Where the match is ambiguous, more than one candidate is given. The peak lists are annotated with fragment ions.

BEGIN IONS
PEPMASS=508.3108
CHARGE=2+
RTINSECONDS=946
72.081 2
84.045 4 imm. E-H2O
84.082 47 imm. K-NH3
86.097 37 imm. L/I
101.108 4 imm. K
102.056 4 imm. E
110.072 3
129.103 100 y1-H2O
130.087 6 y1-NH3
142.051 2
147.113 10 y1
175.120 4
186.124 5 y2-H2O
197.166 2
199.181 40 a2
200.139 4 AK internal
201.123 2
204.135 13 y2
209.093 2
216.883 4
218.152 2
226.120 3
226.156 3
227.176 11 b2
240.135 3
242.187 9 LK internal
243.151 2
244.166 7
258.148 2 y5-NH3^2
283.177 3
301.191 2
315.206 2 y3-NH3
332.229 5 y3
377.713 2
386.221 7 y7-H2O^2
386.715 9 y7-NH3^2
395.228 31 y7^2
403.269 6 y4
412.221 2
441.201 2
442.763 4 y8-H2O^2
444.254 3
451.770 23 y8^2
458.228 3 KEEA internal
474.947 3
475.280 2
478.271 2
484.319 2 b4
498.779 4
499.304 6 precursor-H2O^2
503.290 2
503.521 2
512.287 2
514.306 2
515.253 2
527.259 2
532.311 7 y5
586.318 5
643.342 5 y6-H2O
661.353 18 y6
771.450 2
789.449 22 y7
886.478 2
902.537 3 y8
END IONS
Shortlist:
1. ILKEEAKGK (confidence 0.99)
Formula: C45H82N12O14
Monoisotopic mass: 1014.6073 Da
Precursor mass error: -0.3 ppm
Share of listed intensity explained: 84%
Species: Mus musculus
Neutral mass: 1014.607 Da
Order not shown by the fragments: none

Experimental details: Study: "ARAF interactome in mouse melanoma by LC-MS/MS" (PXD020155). The biological material was derived from Mus musculus. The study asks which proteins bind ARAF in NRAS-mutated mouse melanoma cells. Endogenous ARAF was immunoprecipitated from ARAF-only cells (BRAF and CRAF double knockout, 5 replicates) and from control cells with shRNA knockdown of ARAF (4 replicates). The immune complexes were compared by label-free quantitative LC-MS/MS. Sample conditions: strain: NRAS-mutated mouse melanoma cells; material: cultured melanoma cells; medium: HAM F-12 with 10% fetal bovine serum; extract: anti-ARAF immunoprecipitation, on-bead tryptic digest. The digestion used trypsin. Setup: Q Exactive HF-X, HCD.